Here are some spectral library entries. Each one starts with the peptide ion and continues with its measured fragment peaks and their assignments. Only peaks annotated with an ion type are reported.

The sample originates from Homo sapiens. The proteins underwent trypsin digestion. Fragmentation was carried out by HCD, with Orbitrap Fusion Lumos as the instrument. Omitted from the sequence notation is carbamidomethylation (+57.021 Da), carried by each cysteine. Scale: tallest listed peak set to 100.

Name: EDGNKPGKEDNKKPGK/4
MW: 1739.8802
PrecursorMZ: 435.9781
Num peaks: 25
129.10 100 y1-H2O
130.09 8 y1-NH3
147.11 13 y1
155.08 7 PG internal
186.12 10 y2-H2O
204.13 20 y2
227.07 18 b2-H2O
243.15 7 NK internal
283.18 17 y3-H2O
301.19 62 y3
327.70 5 y6-NH3^2+
336.21 11 y6^2+
399.89 5 y11^3+
411.27 7 y4-H2O
429.28 13 y4
449.24 9 y8-H2O^2+
499.61 6 y14^3+
499.95 6 y14^3+ isotope
527.25 14 PGKED internal
550.81 9 y10^2+
590.33 11 y11-H2O^2+
590.83 14 y11-NH3^2+
599.33 36 y11^2+
769.39 12 b14^2+
897.48 15 y8-H2O
Certainty: 99%

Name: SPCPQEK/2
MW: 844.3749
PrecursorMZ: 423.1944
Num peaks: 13
129.10 100 y1-H2O
130.09 16 y1-NH3
133.04 26 imm. C(cam)
147.11 23 y1
157.10 25 a2
185.09 11 b2
258.14 23 y2-H2O
276.15 12 y2
355.16 13 PQE internal
379.68 21 y6^2+
501.27 55 y4
644.28 9 y5-NH3
661.30 28 y5
Certainty: 99%

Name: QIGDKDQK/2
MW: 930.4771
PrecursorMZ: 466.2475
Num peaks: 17
129.10 100 y1-H2O
130.09 31 y1-NH3
147.11 55 y1
214.16 39 a2
224.14 9 b2-H2O
257.16 30 y2-H2O
258.15 46 y2-NH3
275.17 26 y2
390.20 13 y3
396.19 16 b4-H2O
416.18 20 GDKD internal
457.24 30 p-H2O^2+
518.30 12 y4
639.31 12 b6-H2O
640.30 38 b6-NH3
673.33 8 y6-NH3
690.35 58 y6
Certainty: 99%

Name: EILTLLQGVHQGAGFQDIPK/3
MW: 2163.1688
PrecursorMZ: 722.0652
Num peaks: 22
120.08 29 imm. F
129.10 27 y1-H2O
130.09 9 y1-NH3
147.11 21 y1
201.12 36 DI-CO internal
215.14 100 a2
225.12 8 b2-H2O
226.16 12 y2-H2O
229.12 13 DI internal
243.13 29 b2
244.17 88 y2
357.25 10 y3
439.26 19 b4-H2O
599.30 12 y11^2+
677.35 9 y13^2+
732.87 13 y14-NH3^2+
797.92 18 y15^2+
854.46 14 y16^2+
904.99 10 y17^2+
932.48 18 y9
961.52 10 y18^2+
1197.60 18 y11
Certainty: 99%